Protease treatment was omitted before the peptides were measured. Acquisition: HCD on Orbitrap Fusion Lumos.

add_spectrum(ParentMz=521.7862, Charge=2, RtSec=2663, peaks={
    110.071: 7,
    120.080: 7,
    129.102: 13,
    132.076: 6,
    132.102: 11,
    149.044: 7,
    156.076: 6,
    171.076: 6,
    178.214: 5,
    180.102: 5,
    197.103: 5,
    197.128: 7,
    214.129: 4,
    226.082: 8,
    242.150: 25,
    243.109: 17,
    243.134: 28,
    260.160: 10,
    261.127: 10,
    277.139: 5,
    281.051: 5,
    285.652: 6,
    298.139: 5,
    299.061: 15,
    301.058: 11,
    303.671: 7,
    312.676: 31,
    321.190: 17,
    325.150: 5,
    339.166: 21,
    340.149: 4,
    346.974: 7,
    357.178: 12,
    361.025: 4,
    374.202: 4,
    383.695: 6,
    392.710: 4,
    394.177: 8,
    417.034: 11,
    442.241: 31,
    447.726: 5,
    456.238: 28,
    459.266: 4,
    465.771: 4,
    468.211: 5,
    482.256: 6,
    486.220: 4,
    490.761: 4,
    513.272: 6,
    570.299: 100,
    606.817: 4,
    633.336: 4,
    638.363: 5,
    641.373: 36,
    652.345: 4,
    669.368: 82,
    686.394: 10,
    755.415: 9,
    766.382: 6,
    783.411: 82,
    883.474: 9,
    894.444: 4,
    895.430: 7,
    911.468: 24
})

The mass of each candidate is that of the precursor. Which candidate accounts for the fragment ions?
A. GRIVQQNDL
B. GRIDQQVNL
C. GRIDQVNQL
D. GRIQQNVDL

Candidate C. Matched b and y ion counts: 4 for A, 7 for B, 11 for C and 4 for D.

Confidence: secure, 99%
Labelled peaks: y1 132.102 | b2-NH3 197.103 | b2 214.129 | y2-H2O 242.150 | int. NQ 243.109 | y2-NH3 243.134 | y2 260.160 | b5-NH3^2+ 277.139 | b5^2+ 285.652 | y3-NH3 357.178 | y3 374.202 | b7-NH3^2+ 383.695 | b4 442.241 | b8-NH3^2+ 447.726 | b8^2+ 456.238 | precursor-NH3^2+ 513.272 | b5 570.299 | a6 641.373 | b6-NH3 652.345 | b6 669.368 | a7 755.415 | b7-NH3 766.382 | b7 783.411 | a8 883.474 | b8-NH3 894.444 | b8 911.468